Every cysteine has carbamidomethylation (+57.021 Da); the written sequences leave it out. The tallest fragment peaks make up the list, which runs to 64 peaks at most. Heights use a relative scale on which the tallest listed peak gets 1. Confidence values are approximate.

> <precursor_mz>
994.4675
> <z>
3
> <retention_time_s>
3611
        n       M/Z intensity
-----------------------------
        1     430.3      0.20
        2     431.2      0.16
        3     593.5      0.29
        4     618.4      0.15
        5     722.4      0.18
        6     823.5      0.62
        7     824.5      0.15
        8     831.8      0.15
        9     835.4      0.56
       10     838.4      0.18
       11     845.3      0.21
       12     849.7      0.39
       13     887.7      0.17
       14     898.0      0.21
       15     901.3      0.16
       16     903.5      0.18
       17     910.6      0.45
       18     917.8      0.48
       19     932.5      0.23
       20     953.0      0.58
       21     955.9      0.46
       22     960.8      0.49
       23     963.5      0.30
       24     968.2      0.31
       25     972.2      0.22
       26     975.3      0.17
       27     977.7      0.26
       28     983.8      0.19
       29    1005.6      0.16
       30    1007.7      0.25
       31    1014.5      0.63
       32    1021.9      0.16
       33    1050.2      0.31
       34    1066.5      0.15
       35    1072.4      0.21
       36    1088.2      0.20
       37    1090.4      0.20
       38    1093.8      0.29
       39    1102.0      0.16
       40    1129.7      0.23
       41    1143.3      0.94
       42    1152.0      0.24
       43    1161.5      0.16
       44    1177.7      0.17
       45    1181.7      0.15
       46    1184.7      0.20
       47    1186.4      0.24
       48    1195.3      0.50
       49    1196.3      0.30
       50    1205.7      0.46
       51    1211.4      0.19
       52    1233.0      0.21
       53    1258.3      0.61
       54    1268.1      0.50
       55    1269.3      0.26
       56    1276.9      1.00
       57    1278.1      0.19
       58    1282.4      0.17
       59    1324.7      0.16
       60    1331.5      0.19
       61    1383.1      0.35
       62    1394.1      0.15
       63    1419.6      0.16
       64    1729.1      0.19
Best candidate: SIGYSDLFCLSKDDLMEALTEYPDAK
Estimated probability: 90%
Modified residues: only the fixed ones
Molecular formula: C131H201N29O46S2
Calculated monoisotopic mass: 2980.3722 Da
Protein: Cyclic nucleotide-gated channel alpha-1 (Cnga1, Q62927)
Position in protein: 558-583
Organism: Rattus norvegicus
Residues whose order the peaks leave open: S1-F8, C9-E17, A18-L19, P23-D24, A25-K26
Fragment matches: 430.3 -> y(4), 593.5 -> y(5), 722.4 -> y(6), 823.5 -> y(7), 1007.7 -> y(9), 1050.2 -> y(18)^2+, 1195.3 -> b(21)^2+, 1276.9 -> b(22)^2+, 1383.1 -> b(24)^2+, 1186.4 -> b(21)-H2O^2+, 824.5 -> y(7) iso1

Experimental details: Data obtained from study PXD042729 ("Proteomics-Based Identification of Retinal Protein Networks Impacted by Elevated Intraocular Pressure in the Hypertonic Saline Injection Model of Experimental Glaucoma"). The biological source of the sample is Rattus norvegicus. Sample details: strain: Brown Norway; material: retina. Digestion enzyme: trypsin. The instrument was LTQ Orbitrap Velos. MS2 resolution: low (0.5 m/z tolerance).